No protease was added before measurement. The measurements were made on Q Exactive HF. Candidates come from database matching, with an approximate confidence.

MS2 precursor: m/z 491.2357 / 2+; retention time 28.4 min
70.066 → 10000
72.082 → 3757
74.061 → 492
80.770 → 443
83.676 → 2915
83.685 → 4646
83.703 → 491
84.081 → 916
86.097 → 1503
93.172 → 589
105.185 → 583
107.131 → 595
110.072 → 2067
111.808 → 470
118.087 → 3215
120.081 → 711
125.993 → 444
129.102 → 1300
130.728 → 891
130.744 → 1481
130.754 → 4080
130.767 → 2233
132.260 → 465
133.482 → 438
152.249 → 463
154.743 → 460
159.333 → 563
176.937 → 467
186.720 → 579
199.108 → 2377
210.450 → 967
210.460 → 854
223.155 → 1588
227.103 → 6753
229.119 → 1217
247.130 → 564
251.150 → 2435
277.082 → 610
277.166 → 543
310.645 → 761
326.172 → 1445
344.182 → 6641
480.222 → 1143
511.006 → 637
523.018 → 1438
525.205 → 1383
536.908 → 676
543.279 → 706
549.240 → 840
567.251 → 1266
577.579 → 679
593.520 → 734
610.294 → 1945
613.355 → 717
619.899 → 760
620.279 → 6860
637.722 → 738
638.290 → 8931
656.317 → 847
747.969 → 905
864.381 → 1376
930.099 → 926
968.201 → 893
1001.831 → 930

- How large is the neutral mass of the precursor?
  The value is 980.457 Da, the product of (m/z − 1.00728) and 2.

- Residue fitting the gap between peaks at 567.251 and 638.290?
  Difference 71.039, in line with alanine (A) (residue mass 71.037).

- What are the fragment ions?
  118.087: y1 +V
247.130: y2 +E
344.182: y3 +P
251.150: b2 +HI
480.222: b4 +ND
567.251: b5 +S
638.290: b6 +A
864.381: b8 +PE
229.119: y2-H2O
326.172: y3-H2O
549.240: b5-H2O
620.279: b6-H2O
310.645: b6-H2O(2+)
223.155: a2
610.294: a6
199.108: int. PE-CO
227.103: int. PE
70.066: imm P
72.082: imm V
86.097: imm L/I
110.072: imm H

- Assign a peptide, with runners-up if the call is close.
  #1 HINDSAPEV (99%)

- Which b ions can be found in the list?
  b2, b4, b5, b6 and b8.

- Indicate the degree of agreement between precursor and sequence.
  The error is +0.5 ppm relative to the theoretical m/z of 491.2354.

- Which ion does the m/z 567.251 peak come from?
  It is b5 at m/z 567.251: the first 5 residues (HINDS), charge 1+.